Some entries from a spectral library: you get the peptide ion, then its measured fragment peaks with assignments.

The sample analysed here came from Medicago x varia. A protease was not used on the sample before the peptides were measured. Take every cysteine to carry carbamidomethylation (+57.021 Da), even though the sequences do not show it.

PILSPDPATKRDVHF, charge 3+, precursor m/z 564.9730
110.071 / 0.211 <immonium H>
120.081 / 0.384 <immonium F>
129.102 / 0.617
132.103 / 0.061
136.076 / 0.396
141.102 / 0.078
143.117 / 0.053
148.060 / 0.099
156.077 / 0.057
157.096 / 0.069 <int. SP-28>
157.133 / 0.062
166.086 / 0.167 <y1>
169.133 / 0.049
173.093 / 0.067 <int. AT>
173.129 / 0.188 <int. LS-28>
183.149 / 1.000 <a2>
185.092 / 0.153 <int. SP>
185.129 / 0.052
186.122 / 0.046
199.180 / 0.087 <int. IL-28>
200.140 / 0.061
201.123 / 0.126 <int. LS>
211.144 / 0.347 <b2>
213.088 / 0.275 <int. PD>
221.130 / 0.049
227.177 / 0.051 <int. IL>
300.116 / 0.070 <int. SPD>
303.145 / 0.199 <y2>
402.218 / 0.055 <y3>
439.254 / 0.260
453.250 / 0.338
462.257 / 0.217
526.774 / 0.053
535.791 / 0.323 <y9^2>
559.284 / 0.052
669.366 / 0.142 <int. PATKRD>
768.420 / 0.059
801.444 / 0.055 <y6>
902.482 / 0.102 <y7>
905.490 / 0.085
923.507 / 0.052
973.521 / 0.082 <y8>
1070.573 / 0.372 <y9>
1586.534 / 0.068
Assignment confidence: 99%

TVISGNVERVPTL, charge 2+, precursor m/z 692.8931
136.075 / 0.140
159.091 / 0.029
169.133 / 0.063 <int. VP-28>
171.113 / 0.077 <int. PT-28>
173.128 / 1.000 <a2>
183.113 / 0.035 <b2-18>
185.165 / 0.031
197.128 / 0.057 <int. VP>
199.108 / 0.135 <int. PT>
201.123 / 0.581 <b2>
215.139 / 0.029 <y2-18>
227.103 / 0.036
229.118 / 0.035 <int. VE>
233.149 / 0.072 <y2>
240.133 / 0.030
243.130 / 0.028
249.160 / 0.035
259.104 / 0.048 <int. SGN>
286.137 / 0.030
299.139 / 0.035
330.202 / 0.166 <y3>
358.173 / 0.041 <int. SGNV>
556.279 / 0.032
585.372 / 0.085 <y5>
626.290 / 0.044
643.315 / 0.090
714.410 / 0.135 <y6>
742.382 / 0.036
756.399 / 0.075
813.484 / 0.063 <y7>
827.470 / 0.038
927.529 / 0.060 <y8>
956.514 / 0.089 <b9>
958.495 / 0.056
984.548 / 0.182 <y9>
1027.588 / 0.107 <a10>
1053.567 / 0.044 <y10-18>
1055.582 / 0.054 <b10>
1071.578 / 0.517 <y10>
1184.661 / 0.237 <y11>
Assignment confidence: 99%

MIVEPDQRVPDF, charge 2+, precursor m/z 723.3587
159.091 / 0.120
166.086 / 0.096 <y1>
171.716 / 0.050
172.116 / 0.211
173.128 / 0.090
183.149 / 0.076
201.124 / 0.275 <int. VE-28>
213.087 / 0.168 <int. PD>
215.138 / 0.078
217.137 / 1.000 <a2>
219.133 / 0.044
229.118 / 0.190 <int. VE>
237.229 / 0.043
243.133 / 0.096
245.132 / 0.450 <b2>
249.124 / 0.079
249.158 / 0.077
277.118 / 0.073
285.167 / 0.086 <int. QR>
285.828 / 0.052
344.146 / 0.048
367.209 / 0.051
480.221 / 0.124
504.917 / 0.061
596.317 / 0.167 <int. PDQRV>
640.195 / 0.049
681.602 / 0.061
743.375 / 0.063 <y6-18>
754.902 / 0.047
761.393 / 0.420 <y6>
876.417 / 0.079 <y7>
879.537 / 0.051
973.475 / 0.279 <y8>
1102.529 / 0.081 <y9>
1166.623 / 0.071
1201.570 / 0.099 <y10>
1399.698 / 0.048
Assignment confidence: 99%

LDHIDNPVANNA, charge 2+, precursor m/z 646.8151
129.102 / 0.135
136.076 / 0.139
156.077 / 0.052
169.061 / 0.057
169.134 / 0.160 <int. PV-28>
170.045 / 0.108
184.072 / 0.061
186.087 / 0.143 <y2-18>
187.072 / 0.161 <y2-17>
197.128 / 0.070 <int. PV>
204.098 / 0.147 <y2>
212.067 / 0.066
223.155 / 0.051 <int. HI-28>
229.093 / 0.073 <int. NN>
230.078 / 0.064 <int. DN>
238.082 / 0.047
242.077 / 0.041
251.150 / 0.069 <int. HI>
253.093 / 0.091 <int. DH>
266.077 / 0.036
283.104 / 0.070
284.087 / 0.143
301.114 / 0.191 <y3-17>
327.130 / 0.040 <int. DNP>
348.167 / 0.132 <b3-18>
354.668 / 0.045 <b6^2>
355.124 / 0.070
366.177 / 0.621 <b3>
394.681 / 0.038 <b7-17^2>
403.195 / 0.113 <b7^2>
451.267 / 0.057 <a4>
479.262 / 0.113 <b4>
480.221 / 0.115 <int. HIDN>
481.204 / 0.045 <int. DHID>
576.276 / 0.049 <b5-18>
578.223 / 0.040
594.288 / 0.206 <b5>
595.239 / 0.096
623.239 / 0.037
663.310 / 0.104
680.337 / 0.125 <a6>
690.321 / 0.066 <b6-18>
691.306 / 0.135 <b6-17>
708.331 / 1.000 <b6>
805.383 / 0.078 <b7>
904.452 / 0.051 <b8>
Assignment confidence: 99%